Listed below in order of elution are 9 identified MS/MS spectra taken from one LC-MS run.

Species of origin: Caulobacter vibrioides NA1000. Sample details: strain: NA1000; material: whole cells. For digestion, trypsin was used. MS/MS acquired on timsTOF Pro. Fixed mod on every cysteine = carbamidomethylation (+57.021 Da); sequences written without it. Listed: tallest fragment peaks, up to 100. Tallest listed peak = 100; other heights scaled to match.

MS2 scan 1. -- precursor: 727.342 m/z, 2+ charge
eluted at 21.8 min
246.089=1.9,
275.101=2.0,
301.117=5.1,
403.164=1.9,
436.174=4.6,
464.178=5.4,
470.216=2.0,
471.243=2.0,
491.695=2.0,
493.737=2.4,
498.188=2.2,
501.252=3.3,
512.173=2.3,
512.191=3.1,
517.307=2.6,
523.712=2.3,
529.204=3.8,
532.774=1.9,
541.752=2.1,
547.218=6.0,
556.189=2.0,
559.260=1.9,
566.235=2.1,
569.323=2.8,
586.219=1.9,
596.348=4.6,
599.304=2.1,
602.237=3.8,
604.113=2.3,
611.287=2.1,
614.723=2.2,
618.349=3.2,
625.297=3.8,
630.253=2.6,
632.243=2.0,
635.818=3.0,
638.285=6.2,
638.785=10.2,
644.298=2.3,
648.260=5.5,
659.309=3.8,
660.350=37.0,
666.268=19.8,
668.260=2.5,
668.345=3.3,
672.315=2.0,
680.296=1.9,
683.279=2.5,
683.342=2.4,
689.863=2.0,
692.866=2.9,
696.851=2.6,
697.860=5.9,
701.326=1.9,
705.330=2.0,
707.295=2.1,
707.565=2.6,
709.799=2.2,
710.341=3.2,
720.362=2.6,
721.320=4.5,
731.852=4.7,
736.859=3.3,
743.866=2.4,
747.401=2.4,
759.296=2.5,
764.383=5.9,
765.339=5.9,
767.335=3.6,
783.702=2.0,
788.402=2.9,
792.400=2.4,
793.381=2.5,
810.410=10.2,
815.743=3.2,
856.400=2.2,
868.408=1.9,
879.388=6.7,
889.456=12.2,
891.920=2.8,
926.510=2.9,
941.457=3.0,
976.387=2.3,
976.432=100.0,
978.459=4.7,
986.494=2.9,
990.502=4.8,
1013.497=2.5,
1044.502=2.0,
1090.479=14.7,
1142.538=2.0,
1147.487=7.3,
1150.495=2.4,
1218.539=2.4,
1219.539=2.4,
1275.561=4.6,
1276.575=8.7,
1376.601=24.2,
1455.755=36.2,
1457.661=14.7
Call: EGNYTTQPM(ox)AGLR
Confidence: 90%
Fragment assignments: 660.350 = y6; 666.268 = b6; 889.456 = y8; 547.218 = b5-H2O; 648.260 = b6-H2O; 464.178 = b4; 301.117 = b3; 990.502 = y9; 596.348 = y6-CH4SO; 625.297 = y11-H2O^2; 788.402 = y7; 926.510 = y9-CH4SO

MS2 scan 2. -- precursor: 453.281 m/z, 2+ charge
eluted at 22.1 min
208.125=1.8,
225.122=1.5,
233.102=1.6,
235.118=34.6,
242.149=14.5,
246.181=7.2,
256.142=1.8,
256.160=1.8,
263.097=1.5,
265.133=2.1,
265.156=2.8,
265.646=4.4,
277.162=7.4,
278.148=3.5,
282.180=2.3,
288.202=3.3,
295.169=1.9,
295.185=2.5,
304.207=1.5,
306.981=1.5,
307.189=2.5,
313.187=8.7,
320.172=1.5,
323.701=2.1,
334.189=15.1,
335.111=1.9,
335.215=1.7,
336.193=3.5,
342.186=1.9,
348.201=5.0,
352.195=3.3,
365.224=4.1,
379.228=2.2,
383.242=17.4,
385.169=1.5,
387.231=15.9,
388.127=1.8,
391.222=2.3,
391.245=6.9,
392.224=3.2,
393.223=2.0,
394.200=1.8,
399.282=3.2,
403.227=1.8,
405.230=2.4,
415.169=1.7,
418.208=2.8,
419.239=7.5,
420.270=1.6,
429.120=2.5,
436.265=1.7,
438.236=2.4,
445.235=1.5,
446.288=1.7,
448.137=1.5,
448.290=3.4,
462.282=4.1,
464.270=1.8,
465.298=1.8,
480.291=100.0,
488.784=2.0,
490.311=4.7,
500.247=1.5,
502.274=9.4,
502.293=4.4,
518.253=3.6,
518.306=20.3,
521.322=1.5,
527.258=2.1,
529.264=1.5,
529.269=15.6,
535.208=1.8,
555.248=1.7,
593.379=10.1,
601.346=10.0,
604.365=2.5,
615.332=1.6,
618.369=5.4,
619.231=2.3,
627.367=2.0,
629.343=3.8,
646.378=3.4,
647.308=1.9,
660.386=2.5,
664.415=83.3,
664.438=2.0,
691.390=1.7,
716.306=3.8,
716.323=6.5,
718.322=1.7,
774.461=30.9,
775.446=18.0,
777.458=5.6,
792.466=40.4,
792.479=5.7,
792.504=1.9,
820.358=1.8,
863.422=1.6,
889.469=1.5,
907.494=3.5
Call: IQALPHVK
Confidence: 99%
Fragment assignments: 480.291 = y4; 664.415 = y6; 792.466 = y7; 235.118 = int(PH); 775.446 = y7-NH3; 383.242 = y3; 334.189 = int(PHV); 242.149 = b2; 593.379 = y5; 313.187 = b3; 419.239 = int(ALPH); 246.181 = y2; 348.201 = int(LPH); 462.282 = y4-H2O; 660.386 = b6; 282.180 = int(ALP); 225.122 = b2-NH3

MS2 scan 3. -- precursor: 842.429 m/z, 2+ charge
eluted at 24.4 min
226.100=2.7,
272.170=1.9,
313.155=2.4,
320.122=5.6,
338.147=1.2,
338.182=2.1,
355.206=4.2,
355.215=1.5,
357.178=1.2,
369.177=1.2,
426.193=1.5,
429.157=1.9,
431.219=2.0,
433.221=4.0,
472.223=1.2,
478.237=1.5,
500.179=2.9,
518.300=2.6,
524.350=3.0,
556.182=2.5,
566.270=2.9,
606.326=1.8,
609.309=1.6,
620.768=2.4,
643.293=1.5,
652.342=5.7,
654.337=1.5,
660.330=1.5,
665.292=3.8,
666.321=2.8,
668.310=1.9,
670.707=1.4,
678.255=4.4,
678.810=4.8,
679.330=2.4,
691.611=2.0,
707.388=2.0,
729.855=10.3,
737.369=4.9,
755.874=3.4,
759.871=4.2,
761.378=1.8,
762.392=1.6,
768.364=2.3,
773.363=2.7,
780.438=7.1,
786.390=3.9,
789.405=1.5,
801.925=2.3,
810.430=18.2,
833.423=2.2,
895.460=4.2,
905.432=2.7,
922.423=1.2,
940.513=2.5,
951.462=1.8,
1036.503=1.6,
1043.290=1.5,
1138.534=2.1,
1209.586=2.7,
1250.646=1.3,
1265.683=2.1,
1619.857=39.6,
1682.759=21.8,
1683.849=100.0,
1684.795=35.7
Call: LLTM(ox)AGWDKPAEHAK
Confidence: 90%
Fragment assignments: 1683.849 = prec; 810.430 = prec-CH4SO^2; 780.438 = y7; 652.342 = y6; 678.810 = y12^2; 895.460 = y8; 355.206 = y3; 1209.586 = y11; 833.423 = prec-H2O^2; 338.182 = y3-NH3; 789.405 = b7

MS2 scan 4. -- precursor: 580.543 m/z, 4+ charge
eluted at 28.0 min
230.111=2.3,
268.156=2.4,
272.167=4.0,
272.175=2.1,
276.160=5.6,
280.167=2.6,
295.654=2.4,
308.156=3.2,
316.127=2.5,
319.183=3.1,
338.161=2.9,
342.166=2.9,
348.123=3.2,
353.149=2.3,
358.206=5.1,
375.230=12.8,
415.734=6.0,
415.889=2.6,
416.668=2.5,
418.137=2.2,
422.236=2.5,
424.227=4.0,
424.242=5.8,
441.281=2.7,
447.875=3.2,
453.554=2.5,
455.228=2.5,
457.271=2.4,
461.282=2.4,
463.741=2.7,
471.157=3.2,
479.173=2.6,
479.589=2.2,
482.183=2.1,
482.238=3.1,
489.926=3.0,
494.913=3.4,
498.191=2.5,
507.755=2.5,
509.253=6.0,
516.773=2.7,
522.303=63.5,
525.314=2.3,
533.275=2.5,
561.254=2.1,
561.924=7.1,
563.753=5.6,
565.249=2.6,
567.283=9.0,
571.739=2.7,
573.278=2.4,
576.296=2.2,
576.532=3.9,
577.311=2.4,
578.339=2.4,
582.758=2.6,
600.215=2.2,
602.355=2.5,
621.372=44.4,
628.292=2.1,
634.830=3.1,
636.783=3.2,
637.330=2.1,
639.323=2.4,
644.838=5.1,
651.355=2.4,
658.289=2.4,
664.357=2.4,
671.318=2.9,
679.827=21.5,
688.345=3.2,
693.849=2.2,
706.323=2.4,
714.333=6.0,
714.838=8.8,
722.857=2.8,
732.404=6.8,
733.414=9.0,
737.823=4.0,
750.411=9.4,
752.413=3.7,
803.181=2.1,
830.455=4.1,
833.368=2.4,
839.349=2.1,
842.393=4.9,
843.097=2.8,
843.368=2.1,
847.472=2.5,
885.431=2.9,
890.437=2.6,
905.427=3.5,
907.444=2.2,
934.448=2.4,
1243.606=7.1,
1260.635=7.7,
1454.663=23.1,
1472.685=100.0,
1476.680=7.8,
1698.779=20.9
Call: KRFEEQGRPDDNPEVFVTR
Confidence: 90%
Fragment assignments: 1472.685 = b12; 522.303 = y4; 621.372 = y5; 1454.663 = b12-H2O; 679.827 = b11^2; 1698.779 = b14; 375.230 = y3; 750.411 = y6; 1243.606 = b10; 732.404 = y6-H2O; 424.242 = y7^2; 358.206 = y3-NH3; 830.455 = y7-NH3; 482.238 = y12^3; 671.318 = b11-NH3^2; 722.857 = y12^2; 890.437 = b15-H2O^2; 453.554 = b11^3; 847.472 = y7; 507.755 = b8-NH3^2; 576.296 = prec-NH3^4

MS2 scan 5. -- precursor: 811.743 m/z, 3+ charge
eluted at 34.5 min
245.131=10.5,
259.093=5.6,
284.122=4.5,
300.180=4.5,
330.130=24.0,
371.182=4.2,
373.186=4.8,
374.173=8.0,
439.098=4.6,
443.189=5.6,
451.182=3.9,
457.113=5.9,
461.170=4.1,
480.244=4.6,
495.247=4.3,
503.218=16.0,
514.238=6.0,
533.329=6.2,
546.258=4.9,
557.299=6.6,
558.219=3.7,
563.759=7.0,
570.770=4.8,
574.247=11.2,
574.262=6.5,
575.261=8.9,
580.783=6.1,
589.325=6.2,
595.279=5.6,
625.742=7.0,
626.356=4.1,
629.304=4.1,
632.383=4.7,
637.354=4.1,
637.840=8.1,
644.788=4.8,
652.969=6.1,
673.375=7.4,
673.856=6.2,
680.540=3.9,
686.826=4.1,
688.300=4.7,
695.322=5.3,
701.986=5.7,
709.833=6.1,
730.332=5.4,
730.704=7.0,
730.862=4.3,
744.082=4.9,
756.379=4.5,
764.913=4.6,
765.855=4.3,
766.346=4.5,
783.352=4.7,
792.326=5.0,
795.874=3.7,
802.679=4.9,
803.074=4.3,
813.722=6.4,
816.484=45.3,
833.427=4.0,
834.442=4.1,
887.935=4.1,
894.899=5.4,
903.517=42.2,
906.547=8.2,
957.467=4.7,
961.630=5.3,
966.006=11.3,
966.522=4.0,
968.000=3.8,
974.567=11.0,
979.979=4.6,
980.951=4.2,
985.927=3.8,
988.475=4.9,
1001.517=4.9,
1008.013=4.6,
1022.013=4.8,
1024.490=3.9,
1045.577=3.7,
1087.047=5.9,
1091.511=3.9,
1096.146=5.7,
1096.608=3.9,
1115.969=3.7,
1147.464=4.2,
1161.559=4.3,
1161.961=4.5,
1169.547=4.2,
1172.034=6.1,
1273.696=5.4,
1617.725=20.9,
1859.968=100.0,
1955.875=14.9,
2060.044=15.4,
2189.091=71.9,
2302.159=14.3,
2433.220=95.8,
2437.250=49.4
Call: MIEEAPPHPSAPMAASPSVTTALK
Confidence: 99%
Fragment assignments: 1859.968 = y19; 2433.220 = prec; 2189.091 = y22; 816.484 = y8; 903.517 = y9; 330.130 = int(EEA); 1617.725 = b16; 503.218 = b4; 2060.044 = y21; 2302.159 = y23; 966.006 = y20^2; 574.247 = b5; 974.567 = y10; 245.131 = b2; 374.173 = b3; 533.329 = y5; 580.783 = b11^2; 259.093 = int(EE); 730.332 = b14^2; 1273.696 = y13; 546.258 = a5; 1022.013 = y21-NH3^2; 764.913 = y16^2; 756.379 = y16-NH3^2; 765.855 = b15^2; 629.304 = b12^2; 637.354 = y13^2; 833.427 = y17^2; 1045.577 = y11

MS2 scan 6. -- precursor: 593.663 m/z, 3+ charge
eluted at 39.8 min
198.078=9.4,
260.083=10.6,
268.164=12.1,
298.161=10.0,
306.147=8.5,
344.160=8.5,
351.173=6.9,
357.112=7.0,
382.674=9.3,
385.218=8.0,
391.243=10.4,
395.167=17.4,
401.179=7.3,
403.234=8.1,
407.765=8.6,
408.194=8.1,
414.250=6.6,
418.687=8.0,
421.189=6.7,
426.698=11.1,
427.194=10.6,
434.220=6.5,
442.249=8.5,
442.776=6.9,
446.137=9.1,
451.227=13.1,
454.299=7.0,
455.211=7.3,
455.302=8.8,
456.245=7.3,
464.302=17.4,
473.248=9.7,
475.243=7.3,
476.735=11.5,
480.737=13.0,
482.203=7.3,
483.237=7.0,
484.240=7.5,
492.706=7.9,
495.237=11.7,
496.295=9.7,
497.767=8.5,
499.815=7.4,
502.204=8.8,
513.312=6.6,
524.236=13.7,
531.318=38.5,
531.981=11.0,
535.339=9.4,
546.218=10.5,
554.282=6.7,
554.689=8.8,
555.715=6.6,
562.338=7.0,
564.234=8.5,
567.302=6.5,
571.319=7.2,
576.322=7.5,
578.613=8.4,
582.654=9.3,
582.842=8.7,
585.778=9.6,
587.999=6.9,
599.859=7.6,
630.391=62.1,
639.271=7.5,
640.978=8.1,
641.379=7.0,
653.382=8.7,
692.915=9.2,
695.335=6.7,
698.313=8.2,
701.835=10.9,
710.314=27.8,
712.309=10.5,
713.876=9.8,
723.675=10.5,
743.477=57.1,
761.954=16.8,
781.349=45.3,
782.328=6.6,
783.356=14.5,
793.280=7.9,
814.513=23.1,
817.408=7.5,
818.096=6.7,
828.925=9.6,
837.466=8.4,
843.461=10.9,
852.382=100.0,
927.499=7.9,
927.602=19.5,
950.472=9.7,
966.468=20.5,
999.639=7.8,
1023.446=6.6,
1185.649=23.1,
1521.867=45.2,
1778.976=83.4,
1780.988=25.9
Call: DAAHSVEAAIALVKANAK
Confidence: 99%
Fragment assignments: 852.382 = b9; 1778.976 = prec; 630.391 = y6; 743.477 = y7; 781.349 = b8; 1521.867 = y15; 531.318 = y5; 710.314 = b7; 814.513 = y8; 927.602 = y9; 395.167 = b4; 464.302 = y9^2; 426.698 = b9^2; 535.339 = y11^2; 692.915 = y14^2; 407.765 = y8^2; 403.234 = y4; 385.218 = y4-H2O; 599.859 = y12^2; 499.815 = y10^2; 482.203 = b5; 483.237 = b10^2; 587.999 = prec-NH3^3

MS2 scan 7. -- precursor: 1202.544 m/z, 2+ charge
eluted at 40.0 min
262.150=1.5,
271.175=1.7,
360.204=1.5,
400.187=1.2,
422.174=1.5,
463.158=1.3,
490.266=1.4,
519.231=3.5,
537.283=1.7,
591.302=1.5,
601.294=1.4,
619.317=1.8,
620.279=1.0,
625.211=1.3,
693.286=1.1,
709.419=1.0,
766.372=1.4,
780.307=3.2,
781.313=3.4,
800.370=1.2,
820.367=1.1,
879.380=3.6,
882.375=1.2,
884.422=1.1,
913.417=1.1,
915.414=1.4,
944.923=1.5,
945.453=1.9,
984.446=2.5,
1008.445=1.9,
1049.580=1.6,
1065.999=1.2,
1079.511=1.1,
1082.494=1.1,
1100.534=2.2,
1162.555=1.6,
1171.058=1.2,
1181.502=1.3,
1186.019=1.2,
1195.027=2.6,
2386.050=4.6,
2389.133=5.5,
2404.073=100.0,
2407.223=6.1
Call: ALEGFTM(ox)FALNQGEVCTCPSR
Confidence: 90%
Fragment assignments: 2404.073 = prec; 879.380 = y7; 519.231 = y4; 780.307 = y6; 984.446 = b9; 1008.445 = y17-H2O^2; 619.317 = b6; 262.150 = y2; 601.294 = b6-H2O; 1079.511 = b10-H2O; 913.417 = b8; 620.279 = y5

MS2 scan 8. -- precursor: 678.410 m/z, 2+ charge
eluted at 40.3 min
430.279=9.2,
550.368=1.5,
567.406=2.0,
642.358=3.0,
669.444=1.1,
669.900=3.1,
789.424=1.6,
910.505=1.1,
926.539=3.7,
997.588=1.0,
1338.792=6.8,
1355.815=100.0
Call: RLALIFPDAIAR
Confidence: 90%
Fragment assignments: 1355.815 = prec; 430.279 = y4; 926.539 = b8; 669.900 = prec-NH3^2; 642.358 = y6; 567.406 = b5; 789.424 = y7; 550.368 = b5-NH3; 997.588 = b9

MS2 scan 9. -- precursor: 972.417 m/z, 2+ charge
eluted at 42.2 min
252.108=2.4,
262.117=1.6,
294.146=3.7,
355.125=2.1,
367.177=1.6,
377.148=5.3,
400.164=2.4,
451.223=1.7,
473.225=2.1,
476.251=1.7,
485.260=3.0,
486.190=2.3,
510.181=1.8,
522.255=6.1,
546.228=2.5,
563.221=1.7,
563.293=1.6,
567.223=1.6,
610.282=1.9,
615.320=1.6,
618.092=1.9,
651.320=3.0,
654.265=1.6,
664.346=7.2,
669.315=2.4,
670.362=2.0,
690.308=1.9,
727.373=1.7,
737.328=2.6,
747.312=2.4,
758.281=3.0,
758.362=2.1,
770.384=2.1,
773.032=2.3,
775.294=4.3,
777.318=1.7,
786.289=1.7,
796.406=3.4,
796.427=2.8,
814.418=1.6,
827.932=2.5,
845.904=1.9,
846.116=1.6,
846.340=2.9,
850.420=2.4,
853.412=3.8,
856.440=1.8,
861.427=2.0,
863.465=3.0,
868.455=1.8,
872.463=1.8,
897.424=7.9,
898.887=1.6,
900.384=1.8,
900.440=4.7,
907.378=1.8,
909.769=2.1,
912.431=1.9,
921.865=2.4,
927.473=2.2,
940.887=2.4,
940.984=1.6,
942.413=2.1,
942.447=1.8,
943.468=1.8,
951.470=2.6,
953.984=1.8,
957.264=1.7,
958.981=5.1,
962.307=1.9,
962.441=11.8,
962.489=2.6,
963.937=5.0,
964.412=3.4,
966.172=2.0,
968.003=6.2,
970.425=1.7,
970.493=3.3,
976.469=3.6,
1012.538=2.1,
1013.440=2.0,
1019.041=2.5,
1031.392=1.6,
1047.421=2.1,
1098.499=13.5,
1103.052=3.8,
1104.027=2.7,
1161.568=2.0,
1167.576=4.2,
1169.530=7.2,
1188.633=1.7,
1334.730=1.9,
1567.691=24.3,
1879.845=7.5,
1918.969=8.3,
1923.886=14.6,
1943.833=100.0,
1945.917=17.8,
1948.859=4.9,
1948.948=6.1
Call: FNDPDWASNPMFDLM(ox)K
Confidence: 99%
Fragment assignments: 1943.833 = prec; 1567.691 = y13; 1098.499 = y9; 897.424 = y7; 1169.530 = y10; 522.255 = y4; 377.148 = b3; 775.294 = b6; 294.146 = y2; 758.281 = b6-NH3; 651.320 = y5-H2O; 846.340 = b7; 747.312 = a6; 669.315 = y5; 1047.421 = b9; 898.887 = y15^2; 262.117 = b2